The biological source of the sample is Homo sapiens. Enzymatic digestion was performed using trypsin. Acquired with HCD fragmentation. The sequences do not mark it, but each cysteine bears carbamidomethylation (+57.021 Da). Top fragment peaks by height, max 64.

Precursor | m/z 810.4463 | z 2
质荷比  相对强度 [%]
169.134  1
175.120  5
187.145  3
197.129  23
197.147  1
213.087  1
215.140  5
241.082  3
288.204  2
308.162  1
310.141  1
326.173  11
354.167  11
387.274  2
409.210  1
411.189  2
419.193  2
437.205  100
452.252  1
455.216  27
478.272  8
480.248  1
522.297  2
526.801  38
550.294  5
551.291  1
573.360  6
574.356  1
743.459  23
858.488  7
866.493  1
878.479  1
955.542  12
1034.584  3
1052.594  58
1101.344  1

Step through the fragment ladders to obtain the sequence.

Given a precursor m/z of 810.4463 and a charge of 2+, the neutral mass equals 1618.878 Da.

The y series goes from the C-terminus, and its starting value is water plus a proton (19.018):
y1 175.120: +156.102 = R
y2 288.204: +113.084 = L/I
y3 387.274: +99.070 = V
y4 573.360: +186.086 = W
y6 743.459: +170.099 = a gap that fits A + V, or G + L/I (order open)
y7 858.488: +115.029 = D
y8 955.542: +97.054 = P
y9 1052.594: +97.052 = P
From the last y ion to the intact peptide (MH+): 567.29 = a stretch of undetermined residues

b series | from N-terminus | start H+ (1.007):
b ion 241.082: +240.075 = a stretch of undetermined residues
b ion 354.167: +113.085 = L/I
b ion 455.216: +101.049 = T

Given the precursor mass, the b ion at 455.216 and the y ion at 1052.594 break bonds that are 113.08 apart: L/I

Together the steps give [240.075 Da]LTLPPD[170.099 Da]WVLR, with each open stretch written as its mass. Any L could be I.

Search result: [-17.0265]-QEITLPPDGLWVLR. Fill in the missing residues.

240.075 = [-17.0265]-QE (calculated 240.075)
170.099 = GL (calculated 170.106)
Its calculated mass is 1618.872 Da, and the precursor gives 1618.878.

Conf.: 99%
Identified fragments: y1 at 175.12, internal-IT-CO at 187.15, internal-IT-H2O at 197.13, a2 at 213.09, internal-IT at 215.14, b2 at 241.08, y2 at 288.20, internal-PPD at 310.14, a3 at 326.17, b3 at 354.17, y3 at 387.27, b4-H2O at 437.21, b4 at 455.22, y8 2+ at 478.27, internal-PPDGL at 480.25, y9 2+ at 526.80, b5-H2O at 550.29, y4 at 573.36, y6 at 743.46, y7 at 858.49, y8 at 955.54, y9-H2O at 1034.58, y9 at 1052.59